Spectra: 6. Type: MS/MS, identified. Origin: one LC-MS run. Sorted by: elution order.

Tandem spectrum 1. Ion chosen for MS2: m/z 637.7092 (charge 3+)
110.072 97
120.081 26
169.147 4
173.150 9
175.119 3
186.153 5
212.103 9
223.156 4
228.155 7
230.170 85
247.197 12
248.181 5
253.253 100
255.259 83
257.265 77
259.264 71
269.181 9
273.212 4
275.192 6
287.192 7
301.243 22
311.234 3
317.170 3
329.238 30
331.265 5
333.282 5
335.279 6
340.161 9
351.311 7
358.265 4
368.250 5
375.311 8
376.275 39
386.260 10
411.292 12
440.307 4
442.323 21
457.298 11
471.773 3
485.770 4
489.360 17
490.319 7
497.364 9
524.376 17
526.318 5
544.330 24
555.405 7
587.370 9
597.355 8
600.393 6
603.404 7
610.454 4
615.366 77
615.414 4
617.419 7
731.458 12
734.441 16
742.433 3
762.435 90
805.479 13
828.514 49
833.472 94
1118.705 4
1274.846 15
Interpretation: [+229.1629]-GVASAFAHLPNQLK[+229.1629]
P(correct): 0.90
Elemental formula: C82[13C]8H145N21[15N]2O22
Measured neutral mass: 1910.106 Da
Fragment matches:
110.072 97 imm H
120.081 26 imm F
169.147 4 n/a
173.150 9 n/a
175.119 3 n/a
186.153 5 n/a
212.103 9 internal PN
223.156 4 n/a
228.155 7 n/a
230.170 85 intact tag
247.197 12 n/a
248.181 5 n/a
253.253 100 n/a
255.259 83 n/a
257.265 77 n/a
259.264 71 n/a
269.181 9 n/a
273.212 4 n/a
275.192 6 n/a
287.192 7 b(1)
301.243 22 n/a
311.234 3 n/a
317.170 3 n/a
329.238 30 n/a
331.265 5 n/a
333.282 5 n/a
335.279 6 n/a
340.161 9 internal PNQ
351.311 7 n/a
358.265 4 a(2)
368.250 5 b(2)-H2O
375.311 8 n/a
376.275 39 y(1)
386.260 10 b(2)
411.292 12 n/a
440.307 4 n/a
442.323 21 n/a
457.298 11 b(3)
471.773 3 n/a
485.770 4 b(8)^2
489.360 17 y(2)
490.319 7 n/a
497.364 9 n/a
524.376 17 n/a
526.318 5 b(4)-H2O
544.330 24 b(4)
555.405 7 n/a
587.370 9 a(5)
597.355 8 b(5)-H2O
600.393 6 y(3)-NH3
603.404 7 n/a
610.454 4 n/a
615.366 77 b(5)
615.414 4 n/a
617.419 7 y(3)
731.458 12 y(4)
734.441 16 a(6)
742.433 3 n/a
762.435 90 b(6)
805.479 13 a(7)
828.514 49 y(5)
833.472 94 b(7)
1118.705 4 n/a
1274.846 15 n/a

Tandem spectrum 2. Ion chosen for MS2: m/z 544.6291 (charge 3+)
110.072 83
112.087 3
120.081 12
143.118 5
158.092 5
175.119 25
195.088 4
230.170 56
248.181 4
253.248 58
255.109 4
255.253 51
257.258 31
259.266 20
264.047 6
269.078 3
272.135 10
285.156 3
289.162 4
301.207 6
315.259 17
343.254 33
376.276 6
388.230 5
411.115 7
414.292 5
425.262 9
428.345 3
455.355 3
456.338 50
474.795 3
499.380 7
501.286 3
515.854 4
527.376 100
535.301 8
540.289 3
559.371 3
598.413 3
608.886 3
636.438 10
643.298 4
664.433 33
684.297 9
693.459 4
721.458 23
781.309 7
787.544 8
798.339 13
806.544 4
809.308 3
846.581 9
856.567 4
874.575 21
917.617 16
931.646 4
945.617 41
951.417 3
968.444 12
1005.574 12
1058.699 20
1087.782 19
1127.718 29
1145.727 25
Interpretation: [+229.1629]-IIAHGINC[+45.9877]FVNR
P(correct): 0.90
Measured neutral mass: 1630.865 Da
Fragment matches:
110.072 83 imm H
112.087 3 imm R-NH3
120.081 12 imm F
143.118 5 n/a
158.092 5 y(1)-NH3
175.119 25 y(1)
195.088 4 internal HG
230.170 56 intact tag
248.181 4 n/a
253.248 58 n/a
255.109 4 n/a
255.253 51 n/a
257.258 31 n/a
259.266 20 n/a
264.047 6 internal NC[+45.9877]
269.078 3 n/a
272.135 10 y(2)-NH3
285.156 3 internal GIN
289.162 4 y(2)
301.207 6 n/a
315.259 17 a(1)
343.254 33 b(1)
376.276 6 n/a
388.230 5 y(3)
411.115 7 internal NC[+45.9877]F
414.292 5 n/a
425.262 9 n/a
428.345 3 a(2)
455.355 3 n/a
456.338 50 b(2)
474.795 3 b(7)^2
499.380 7 a(3)
501.286 3 n/a
515.854 4 n/a
527.376 100 b(3)
535.301 8 y(4)
540.289 3 b(8)-H2O^2
559.371 3 n/a
598.413 3 n/a
608.886 3 n/a
636.438 10 a(4)
643.298 4 n/a
664.433 33 b(4)
684.297 9 y(5)
693.459 4 a(5)
721.458 23 b(5)
781.309 7 y(6)-NH3
787.544 8 n/a
798.339 13 y(6)
806.544 4 n/a
809.308 3 n/a
846.581 9 n/a
856.567 4 n/a
874.575 21 n/a
917.617 16 n/a
931.646 4 n/a
945.617 41 n/a
951.417 3 y(8)-NH3
968.444 12 y(8)
1005.574 12 n/a
1058.699 20 n/a
1087.782 19 n/a
1127.718 29 n/a
1145.727 25 n/a

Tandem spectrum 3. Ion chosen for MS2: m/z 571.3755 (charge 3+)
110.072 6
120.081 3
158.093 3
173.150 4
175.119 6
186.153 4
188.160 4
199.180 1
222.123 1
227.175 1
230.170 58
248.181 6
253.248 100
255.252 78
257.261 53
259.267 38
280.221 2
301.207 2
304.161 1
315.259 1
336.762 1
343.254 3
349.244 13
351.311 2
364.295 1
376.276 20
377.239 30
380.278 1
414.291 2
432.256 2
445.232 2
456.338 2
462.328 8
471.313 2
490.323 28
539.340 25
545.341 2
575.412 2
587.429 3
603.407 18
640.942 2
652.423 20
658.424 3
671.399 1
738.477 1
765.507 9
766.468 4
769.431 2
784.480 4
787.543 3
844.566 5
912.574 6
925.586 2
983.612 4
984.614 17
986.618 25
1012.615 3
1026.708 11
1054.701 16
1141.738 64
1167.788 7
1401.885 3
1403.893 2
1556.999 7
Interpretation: [+229.1629]-K[+229.1629]LSGPILILGSR
P(correct): 0.90
Elemental formula: C73[13C]8H144N18[15N]2O19
Measured neutral mass: 1711.105 Da
Fragment matches:
110.072 6 n/a
120.081 3 n/a
158.093 3 y(1)-NH3
173.150 4 n/a
175.119 6 y(1)
186.153 4 n/a
188.160 4 n/a
199.180 1 n/a
222.123 1 n/a
227.175 1 n/a
230.170 58 intact tag
248.181 6 n/a
253.248 100 n/a
255.252 78 n/a
257.261 53 n/a
259.267 38 n/a
280.221 2 n/a
301.207 2 n/a
304.161 1 n/a
315.259 1 n/a
336.762 1 n/a
343.254 3 n/a
349.244 13 n/a
351.311 2 n/a
364.295 1 n/a
376.276 20 n/a
377.239 30 n/a
380.278 1 n/a
414.291 2 n/a
432.256 2 y(4)
445.232 2 n/a
456.338 2 n/a
462.328 8 n/a
471.313 2 b(5)^2
490.323 28 n/a
539.340 25 n/a
545.341 2 y(5)
575.412 2 n/a
587.429 3 b(1)
603.407 18 n/a
640.942 2 b(8)^2
652.423 20 n/a
658.424 3 y(6)
671.399 1 n/a
738.477 1 n/a
765.507 9 n/a
766.468 4 n/a
769.431 2 n/a
784.480 4 n/a
787.543 3 b(3)
844.566 5 b(4)
912.574 6 n/a
925.586 2 y(9)
983.612 4 n/a
984.614 17 n/a
986.618 25 n/a
1012.615 3 y(10)
1026.708 11 a(6)
1054.701 16 b(6)
1141.738 64 n/a
1167.788 7 b(7)
1401.885 3 n/a
1403.893 2 n/a
1556.999 7 n/a

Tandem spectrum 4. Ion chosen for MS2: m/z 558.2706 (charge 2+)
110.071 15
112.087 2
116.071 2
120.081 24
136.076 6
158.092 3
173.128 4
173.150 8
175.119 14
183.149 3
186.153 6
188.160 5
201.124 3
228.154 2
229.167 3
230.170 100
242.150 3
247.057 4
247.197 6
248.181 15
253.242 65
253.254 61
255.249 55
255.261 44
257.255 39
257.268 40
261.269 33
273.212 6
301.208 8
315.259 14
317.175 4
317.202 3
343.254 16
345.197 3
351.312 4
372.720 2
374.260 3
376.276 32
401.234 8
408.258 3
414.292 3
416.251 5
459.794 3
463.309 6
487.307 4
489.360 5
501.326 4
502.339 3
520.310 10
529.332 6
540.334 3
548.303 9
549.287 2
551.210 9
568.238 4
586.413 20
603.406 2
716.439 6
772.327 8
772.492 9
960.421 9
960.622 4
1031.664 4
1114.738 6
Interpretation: [+229.1629]-NGFPC[+45.9877]FR
P(correct): 0.90
Measured neutral mass: 1114.527 Da
Fragment matches:
110.071 15 n/a
112.087 2 imm R-NH3
116.071 2 n/a
120.081 24 imm F
136.076 6 n/a
158.092 3 y(1)-NH3
173.128 4 n/a
173.150 8 n/a
175.119 14 y(1)
183.149 3 n/a
186.153 6 n/a
188.160 5 n/a
201.124 3 n/a
228.154 2 n/a
229.167 3 n/a
230.170 100 intact tag
242.150 3 n/a
247.057 4 n/a
247.197 6 n/a
248.181 15 n/a
253.242 65 n/a
253.254 61 n/a
255.249 55 n/a
255.261 44 n/a
257.255 39 n/a
257.268 40 n/a
261.269 33 n/a
273.212 6 n/a
301.208 8 n/a
315.259 14 n/a
317.175 4 n/a
317.202 3 n/a
343.254 16 n/a
345.197 3 n/a
351.312 4 n/a
372.720 2 n/a
374.260 3 n/a
376.276 32 n/a
401.234 8 b(2)
408.258 3 n/a
414.292 3 n/a
416.251 5 n/a
459.794 3 n/a
463.309 6 n/a
487.307 4 n/a
489.360 5 n/a
501.326 4 n/a
502.339 3 n/a
520.310 10 a(3)
529.332 6 n/a
540.334 3 n/a
548.303 9 b(3)
549.287 2 n/a
551.210 9 y(4)-NH3
568.238 4 y(4)
586.413 20 n/a
603.406 2 n/a
716.439 6 n/a
772.327 8 y(6)
772.492 9 n/a
960.421 9 n/a
960.622 4 n/a
1031.664 4 n/a
1114.738 6 n/a

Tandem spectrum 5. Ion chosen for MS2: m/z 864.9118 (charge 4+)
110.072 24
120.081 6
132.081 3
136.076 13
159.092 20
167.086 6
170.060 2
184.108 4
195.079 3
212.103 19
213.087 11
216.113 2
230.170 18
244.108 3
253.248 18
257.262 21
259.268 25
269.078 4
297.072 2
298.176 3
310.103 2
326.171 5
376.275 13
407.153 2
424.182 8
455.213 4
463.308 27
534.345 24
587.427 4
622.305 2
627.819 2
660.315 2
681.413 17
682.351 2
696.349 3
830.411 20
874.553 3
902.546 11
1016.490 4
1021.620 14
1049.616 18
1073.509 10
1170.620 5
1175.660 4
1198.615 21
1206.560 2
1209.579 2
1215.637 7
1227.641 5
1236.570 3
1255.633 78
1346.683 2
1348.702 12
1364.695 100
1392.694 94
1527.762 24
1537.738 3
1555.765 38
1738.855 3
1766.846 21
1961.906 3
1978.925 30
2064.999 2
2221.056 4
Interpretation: [+229.1629]-K[+229.1629]GSGNFC[+45.9877]GHYPNPDIEYGWC[+45.9877]FASK[+229.1629]
P(correct): 0.90
Measured neutral mass: 3455.618 Da
Fragment matches:
110.072 24 imm H
120.081 6 imm F
132.081 3 n/a
136.076 13 imm Y
159.092 20 imm W
167.086 6 n/a
170.060 2 n/a
184.108 4 internal PN-CO
195.079 3 n/a
212.103 19 internal PN
213.087 11 internal PD
216.113 2 internal GW-CO
230.170 18 intact tag
244.108 3 internal GW
253.248 18 n/a
257.262 21 n/a
259.268 25 n/a
269.078 4 internal FC[+45.9877]-CO
297.072 2 internal FC[+45.9877]
298.176 3 n/a
310.103 2 n/a
326.171 5 internal PDI
376.275 13 y(1)
407.153 2 n/a
424.182 8 internal PNPD
455.213 4 internal PDIE
463.308 27 y(2)
534.345 24 y(3)
587.427 4 b(1)
622.305 2 n/a
627.819 2 n/a
660.315 2 b(14)^3
681.413 17 y(4)
682.351 2 n/a
696.349 3 n/a
830.411 20 y(5)
874.553 3 a(5)
902.546 11 b(5)
1016.490 4 y(6)
1021.620 14 a(6)
1049.616 18 b(6)
1073.509 10 y(7)
1170.620 5 a(7)
1175.660 4 n/a
1198.615 21 b(7)
1206.560 2 n/a
1209.579 2 n/a
1215.637 7 n/a
1227.641 5 a(8)
1236.570 3 y(8)
1255.633 78 b(8)
1346.683 2 n/a
1348.702 12 n/a
1364.695 100 a(9)
1392.694 94 b(9)
1527.762 24 a(10)
1537.738 3 b(10)-H2O
1555.765 38 b(10)
1738.855 3 a(12)
1766.846 21 b(12)
1961.906 3 b(14)-NH3
1978.925 30 b(14)
2064.999 2 n/a
2221.056 4 b(16)

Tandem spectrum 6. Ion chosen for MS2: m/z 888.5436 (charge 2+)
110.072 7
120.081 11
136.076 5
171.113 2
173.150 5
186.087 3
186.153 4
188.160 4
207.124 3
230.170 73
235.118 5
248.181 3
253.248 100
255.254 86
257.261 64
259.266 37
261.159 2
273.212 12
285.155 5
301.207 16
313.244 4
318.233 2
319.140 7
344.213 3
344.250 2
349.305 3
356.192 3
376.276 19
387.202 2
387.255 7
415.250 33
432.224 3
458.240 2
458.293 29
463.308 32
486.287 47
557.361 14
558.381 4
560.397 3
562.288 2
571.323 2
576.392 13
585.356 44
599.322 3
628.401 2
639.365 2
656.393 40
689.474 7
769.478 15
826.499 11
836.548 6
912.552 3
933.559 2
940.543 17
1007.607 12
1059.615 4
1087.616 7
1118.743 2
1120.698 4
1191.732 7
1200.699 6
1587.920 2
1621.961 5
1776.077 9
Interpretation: [+229.1629]-ANAVALGNFLISK[+229.1629]
P(correct): 0.99
Elemental formula: C76[13C]8H140N18[15N]2O21
Measured neutral mass: 1775.073 Da
Fragment matches:
110.072 7 n/a
120.081 11 imm F
136.076 5 n/a
171.113 2 internal AV
173.150 5 n/a
186.087 3 internal NA
186.153 4 n/a
188.160 4 n/a
207.124 3 n/a
230.170 73 intact tag
235.118 5 n/a
248.181 3 n/a
253.248 100 n/a
255.254 86 n/a
257.261 64 n/a
259.266 37 n/a
261.159 2 internal FL
273.212 12 a(1)
285.155 5 internal NAV
301.207 16 b(1)
313.244 4 n/a
318.233 2 n/a
319.140 7 internal GNF
344.213 3 n/a
344.250 2 n/a
349.305 3 n/a
356.192 3 internal NAVA
376.276 19 y(1)
387.202 2 n/a
387.255 7 a(2)
415.250 33 b(2)
432.224 3 internal LGNF
458.240 2 n/a
458.293 29 a(3)
463.308 32 y(2)
486.287 47 b(3)
557.361 14 a(4)
558.381 4 y(3)-H2O
560.397 3 n/a
562.288 2 n/a
571.323 2 n/a
576.392 13 y(3)
585.356 44 b(4)
599.322 3 n/a
628.401 2 a(5)
639.365 2 b(5)-NH3
656.393 40 b(5)
689.474 7 y(4)
769.478 15 b(6)
826.499 11 b(7)
836.548 6 y(5)
912.552 3 a(8)
933.559 2 y(6)-NH3
940.543 17 b(8)
1007.607 12 y(7)
1059.615 4 a(9)
1087.616 7 b(9)
1118.743 2 n/a
1120.698 4 y(8)
1191.732 7 y(9)
1200.699 6 b(10)
1587.920 2 n/a
1621.961 5 n/a
1776.077 9 p

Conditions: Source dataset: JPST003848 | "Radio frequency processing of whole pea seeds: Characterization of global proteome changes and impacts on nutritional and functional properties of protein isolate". Organism of origin: Lathyrus oleraceus subsp. oleraceus. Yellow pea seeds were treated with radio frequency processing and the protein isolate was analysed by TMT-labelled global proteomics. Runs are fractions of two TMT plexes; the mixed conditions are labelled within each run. The sample: material: seed protein isolate. Cleavage enzyme: trypsin. MS/MS acquired on Q Exactive.